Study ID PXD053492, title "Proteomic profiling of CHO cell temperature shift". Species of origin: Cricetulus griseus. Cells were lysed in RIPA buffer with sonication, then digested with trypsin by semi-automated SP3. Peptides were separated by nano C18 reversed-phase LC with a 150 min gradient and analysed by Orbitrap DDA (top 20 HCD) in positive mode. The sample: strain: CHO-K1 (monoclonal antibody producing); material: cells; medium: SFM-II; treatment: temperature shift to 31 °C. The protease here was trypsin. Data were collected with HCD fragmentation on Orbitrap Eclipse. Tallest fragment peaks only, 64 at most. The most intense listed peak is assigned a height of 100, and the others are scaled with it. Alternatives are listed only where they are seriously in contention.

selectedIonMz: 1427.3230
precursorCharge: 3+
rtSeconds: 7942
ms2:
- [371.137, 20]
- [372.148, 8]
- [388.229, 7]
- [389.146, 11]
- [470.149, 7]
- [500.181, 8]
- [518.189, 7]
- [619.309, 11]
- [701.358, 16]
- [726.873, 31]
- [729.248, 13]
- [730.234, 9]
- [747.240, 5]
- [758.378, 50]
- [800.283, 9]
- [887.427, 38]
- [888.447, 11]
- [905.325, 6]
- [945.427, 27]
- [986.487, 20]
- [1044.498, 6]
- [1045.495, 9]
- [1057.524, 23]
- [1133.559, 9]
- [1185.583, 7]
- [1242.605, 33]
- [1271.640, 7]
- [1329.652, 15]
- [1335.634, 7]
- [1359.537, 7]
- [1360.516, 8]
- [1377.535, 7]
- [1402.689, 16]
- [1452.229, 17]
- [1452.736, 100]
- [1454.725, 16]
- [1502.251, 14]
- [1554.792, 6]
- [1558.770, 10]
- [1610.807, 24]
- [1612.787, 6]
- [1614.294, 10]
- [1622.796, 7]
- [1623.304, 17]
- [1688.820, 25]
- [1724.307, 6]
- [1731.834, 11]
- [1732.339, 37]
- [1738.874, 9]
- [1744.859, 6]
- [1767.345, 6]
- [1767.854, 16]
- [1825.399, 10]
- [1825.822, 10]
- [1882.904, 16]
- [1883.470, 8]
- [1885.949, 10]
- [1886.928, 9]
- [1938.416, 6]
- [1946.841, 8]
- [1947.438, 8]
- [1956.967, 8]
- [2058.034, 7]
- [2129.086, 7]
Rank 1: EMQENDASMQNVVFDYLHATAFQGTPLGQAVEGPSENVR 99%
PTMs: none | Formula: C183H279N51O64S2 | Theoretical neutral mass: 4278.9586 Da | Precursor error: -2.7 ppm | Matched intensity: 72% | Bonds covered: 25 of 38 | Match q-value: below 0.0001 | Measured neutral mass: 4278.947 Da | Residues whose order the peaks leave open: E1-Q3, N5-D6, N11-V12, F14-D15, Y16-L17, H18-A19, G24-T25, P26-L27, P34-E36, N37-R39
Peak assignments:
1452.736 → y14
758.378 → y7
887.427 → y8
1732.339 → y32²⁺+i
1242.605 → y12
726.873 → y14²⁺
1610.807 → y16
1057.524 → y10
371.137 → b3-H2O
986.487 → y9
1623.304 → y30²⁺+i
1452.229 → y27²⁺
1767.854 → y33²⁺+i
701.358 → y6
1402.689 → y26²⁺
729.248 → b6-H2O
389.146 → b3
1731.834 → y32²⁺
1614.294 → y30-NH3²⁺
1558.770 → y29²⁺
1885.949 → y18
800.283 → b7-H2O
1738.874 → y17
1133.559 → y22²⁺
730.234 → b6-NH3
500.181 → b4-H2O
1956.967 → y19
1360.516 → b12-NH3
372.148 → internal-QEN
1377.535 → b12
2058.034 → y20
388.229 → y3
1271.640 → y24²⁺
1622.796 → y30²⁺
1359.537 → b12-H2O
1185.583 → y11
518.189 → b4
1767.345 → y33²⁺
905.325 → b8